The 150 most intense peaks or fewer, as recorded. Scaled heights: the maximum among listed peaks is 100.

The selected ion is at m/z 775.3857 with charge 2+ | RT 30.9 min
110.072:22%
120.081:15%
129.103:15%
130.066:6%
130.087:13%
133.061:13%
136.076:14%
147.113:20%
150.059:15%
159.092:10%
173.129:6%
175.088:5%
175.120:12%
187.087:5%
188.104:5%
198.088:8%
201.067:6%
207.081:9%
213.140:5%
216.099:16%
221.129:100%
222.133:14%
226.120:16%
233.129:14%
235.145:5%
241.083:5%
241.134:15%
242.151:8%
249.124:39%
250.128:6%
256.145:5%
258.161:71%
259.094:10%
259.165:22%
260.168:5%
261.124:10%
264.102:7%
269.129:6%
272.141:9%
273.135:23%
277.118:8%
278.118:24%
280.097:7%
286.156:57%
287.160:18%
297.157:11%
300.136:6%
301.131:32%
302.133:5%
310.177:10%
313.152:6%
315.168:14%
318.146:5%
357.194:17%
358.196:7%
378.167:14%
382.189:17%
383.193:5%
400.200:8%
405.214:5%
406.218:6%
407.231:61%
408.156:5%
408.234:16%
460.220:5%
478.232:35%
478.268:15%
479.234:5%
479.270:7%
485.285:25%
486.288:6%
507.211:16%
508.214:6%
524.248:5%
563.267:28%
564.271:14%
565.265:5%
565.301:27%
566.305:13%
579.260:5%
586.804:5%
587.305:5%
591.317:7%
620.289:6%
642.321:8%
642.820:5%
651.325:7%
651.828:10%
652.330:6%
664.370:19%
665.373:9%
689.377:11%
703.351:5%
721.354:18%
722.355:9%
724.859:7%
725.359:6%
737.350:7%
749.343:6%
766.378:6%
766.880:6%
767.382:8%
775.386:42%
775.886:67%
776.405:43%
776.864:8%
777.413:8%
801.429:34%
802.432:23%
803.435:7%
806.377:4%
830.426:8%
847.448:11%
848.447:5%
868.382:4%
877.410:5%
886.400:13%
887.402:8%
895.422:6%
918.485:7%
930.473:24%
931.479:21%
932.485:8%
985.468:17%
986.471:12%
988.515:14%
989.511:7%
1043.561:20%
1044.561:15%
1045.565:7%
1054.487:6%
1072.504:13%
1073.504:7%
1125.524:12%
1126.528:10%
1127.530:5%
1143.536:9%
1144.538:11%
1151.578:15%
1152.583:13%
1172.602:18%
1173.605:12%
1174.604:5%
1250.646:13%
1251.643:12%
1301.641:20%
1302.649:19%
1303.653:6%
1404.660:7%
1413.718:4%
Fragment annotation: 110.072 (immonium H); 120.081 (immonium F); 129.103 (y1-H2O+); 130.087 (y1-NH3+); 136.076 (immonium Y); 147.113 (y1+); 221.129 (a2+); 222.133 (a2+ isotope); 233.129 (internal-PY-CO); 241.083 (internal-EE-H2O); 249.124 (b2+); 250.128 (b2+ isotope); 259.094 (internal-EE); 261.124 (internal-PY); 277.118 (internal-FE); 310.177 (y2+); 378.167 (b3+); 407.231 (y3+); 408.234 (y3+ isotope); 478.268 (y4+); 479.270 (y4+ isotope); 507.211 (b4+); 508.214 (b4+ isotope); 563.267 (b10-H2O++); 565.301 (y5+); 566.305 (y5+ isotope); 586.804 (y10++); 587.305 (y10++ isotope); 642.321 (y11-H2O++); 642.820 (y11-H2O++ isotope); 651.325 (y11++); 651.828 (y11++ isotope); 652.330 (y11++ 2nd isotope); 664.370 (y6+); 665.373 (y6+ isotope); 724.859 (y12++); 725.359 (y12++ isotope); 749.343 (b6+); 766.378 (parent-H2O++); 766.880 (parent-H2O++ isotope); 767.382 (parent-H2O++ 2nd isotope); 775.386 (parent++); 775.886 (parent++ isotope); 801.429 (y7+); 802.432 (y7+ isotope); 803.435 (y7+ 2nd isotope); 868.382 (b7-H2O+); 886.400 (b7+); 887.402 (b7+ isotope); 930.473 (y8+); 931.479 (y8+ isotope); 932.485 (y8+ 2nd isotope); 985.468 (b8+); 986.471 (b8+ isotope); 1043.561 (y9+); 1044.561 (y9+ isotope); 1045.565 (y9+ 2nd isotope); 1054.487 (b9-H2O+); 1072.504 (b9+); 1073.504 (b9+ isotope); 1125.524 (b10-H2O+); 1126.528 (b10-H2O+ isotope); 1127.530 (b10-H2O+ 2nd isotope); 1143.536 (b10+); 1144.538 (b10+ isotope); 1172.602 (y10+); 1173.605 (y10+ isotope); 1174.604 (y10+ 2nd isotope); 1301.641 (y11+); 1302.649 (y11+ isotope); 1303.653 (y11+ 2nd isotope)
Top candidate: TFEELEHVSAPYK - very high
Modifications: none; Formula: C71H104N16O23; Monoisotopic mass: 1548.7460 Da; Backbone bonds with an ion: 12 of 12; From protein: S1 RNA-binding domain-containing protein 1 (SRBD1, Q8N5C6); Location: 304-316; Protein's organism: Homo sapiens; Precursor neutral mass: 1548.757 Da; Residues whose order the peaks leave open: none

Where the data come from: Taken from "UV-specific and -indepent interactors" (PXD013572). The sample comes from Homo sapiens. The sample: strain: U2OS Flp-In/T-REx; material: cells, chromatin-enriched fraction; treatment: UV-C irradiation; dose: 20 J/m2; time: 1 h after UV; medium: DMEM with 10% fetal bovine serum. Protein digestion was performed with trypsin. Instrument used: Q Exactive. Fragmentation used: HCD.